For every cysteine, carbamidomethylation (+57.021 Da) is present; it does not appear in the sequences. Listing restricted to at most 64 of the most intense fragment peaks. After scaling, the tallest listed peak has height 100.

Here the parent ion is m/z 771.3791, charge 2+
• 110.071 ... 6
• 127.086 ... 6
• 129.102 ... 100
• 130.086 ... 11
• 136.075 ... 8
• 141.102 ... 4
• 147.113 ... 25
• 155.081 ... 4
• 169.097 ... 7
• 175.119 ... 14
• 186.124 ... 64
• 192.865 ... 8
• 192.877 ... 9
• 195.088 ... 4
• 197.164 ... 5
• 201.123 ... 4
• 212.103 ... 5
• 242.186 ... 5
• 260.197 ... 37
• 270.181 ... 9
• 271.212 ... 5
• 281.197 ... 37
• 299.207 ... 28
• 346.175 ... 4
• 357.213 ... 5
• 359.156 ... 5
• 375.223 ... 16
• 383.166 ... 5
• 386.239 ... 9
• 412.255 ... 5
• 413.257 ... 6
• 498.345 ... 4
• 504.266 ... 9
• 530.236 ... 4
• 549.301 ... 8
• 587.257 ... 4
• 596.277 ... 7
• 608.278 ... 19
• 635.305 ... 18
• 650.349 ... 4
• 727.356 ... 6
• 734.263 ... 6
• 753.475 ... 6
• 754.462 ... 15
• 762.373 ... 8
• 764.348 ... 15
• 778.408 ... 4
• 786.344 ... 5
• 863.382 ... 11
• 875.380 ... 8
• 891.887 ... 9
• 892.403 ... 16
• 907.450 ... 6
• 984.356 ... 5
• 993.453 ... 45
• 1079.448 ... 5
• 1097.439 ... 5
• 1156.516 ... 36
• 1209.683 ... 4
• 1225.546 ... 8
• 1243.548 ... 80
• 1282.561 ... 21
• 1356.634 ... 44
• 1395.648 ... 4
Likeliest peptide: GKLSYTQQ(deam)MEDLK (confident, 99%)
PTMs: deamidation on Q8; Chemical formula: C66H108N16O24S; Calculated monoisotopic mass: 1540.7443 Da; Share of listed intensity explained: 77%; Bond coverage: 11 of 12; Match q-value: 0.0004; Protein: Myosin-6 (MYH6, P13533); Species: Homo sapiens; Precursor neutral mass: 1540.744 Da
Fragment assignments:
y1-H2O 129.10
y1-NH3 130.09
immonium Y 136.08
y1 147.11
b2-NH3 169.10
b2 186.12
int LS 201.12
y2-H2O 242.19
y2 260.20
a3 271.21
b3-H2O 281.20
b3 299.21
y3-H2O 357.21
int TQQ(deam) 359.16
y3 375.22
b4 386.24
y4 504.27
b5 549.30
y5 635.31
b6 650.35
prec-H2O^2+ 762.37
y6 764.35
b7 778.41
y7-NH3 875.38
y7 892.40
b8 907.45
y8 993.45
y9 1156.52
y10-H2O 1225.55
y10 1243.55
b11 1282.56
y11 1356.63
b12 1395.65

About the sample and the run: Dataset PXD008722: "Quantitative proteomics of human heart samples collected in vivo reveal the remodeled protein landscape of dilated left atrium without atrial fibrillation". Derived from Homo sapiens. Sample details: material: right atrium biopsy; clinical group: mitral valve regurgitation; fraction: 9. Protease: trypsin. The peptide ions were fragmented by HCD; the mass spectrometer was Q Exactive.